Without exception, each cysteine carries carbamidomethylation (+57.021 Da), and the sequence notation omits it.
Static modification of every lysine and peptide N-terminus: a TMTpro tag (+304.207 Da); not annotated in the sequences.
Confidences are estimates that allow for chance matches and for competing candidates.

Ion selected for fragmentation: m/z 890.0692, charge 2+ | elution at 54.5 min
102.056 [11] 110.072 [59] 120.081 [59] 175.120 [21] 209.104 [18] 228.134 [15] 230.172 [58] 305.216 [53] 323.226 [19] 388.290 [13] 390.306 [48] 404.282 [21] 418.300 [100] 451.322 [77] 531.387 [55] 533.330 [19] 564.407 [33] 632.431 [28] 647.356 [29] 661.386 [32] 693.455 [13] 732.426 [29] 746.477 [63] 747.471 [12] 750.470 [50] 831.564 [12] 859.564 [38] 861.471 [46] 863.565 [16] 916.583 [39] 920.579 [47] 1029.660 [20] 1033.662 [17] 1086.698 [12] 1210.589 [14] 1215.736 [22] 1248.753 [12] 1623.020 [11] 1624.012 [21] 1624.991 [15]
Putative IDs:
* LLTNLGLGEIK (99%)
Modifications: only the fixed ones | Elemental formula: C69[13C]14H145N15[15N]4O22 | Explained intensity: 61% | Bonds covered: 10 of 10 | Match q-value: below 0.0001 | Protein's organism: Mus musculus | Observed mass: 1778.124 Da
Fragment assignments: 102.056 Imm-E | 228.134 int. NL | 305.216 intact tag | 390.306 a1 | 418.300 b1 | 451.322 y1 | 531.387 b2 | 564.407 y2 | 632.431 b3 | 693.455 y3 | 746.477 b4 | 750.470 y4 | 831.564 a5 | 859.564 b5 | 863.565 y5 | 916.583 b6 | 920.579 y6 | 1029.660 b7 | 1033.662 y7 | 1086.698 b8 | 1215.736 b9 | 1248.753 y9

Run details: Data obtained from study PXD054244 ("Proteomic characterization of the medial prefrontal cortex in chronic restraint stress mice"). The biological source of the sample is Mus musculus. Enzyme used for proteolysis: trypsin. Data were collected on Orbitrap Fusion Lumos.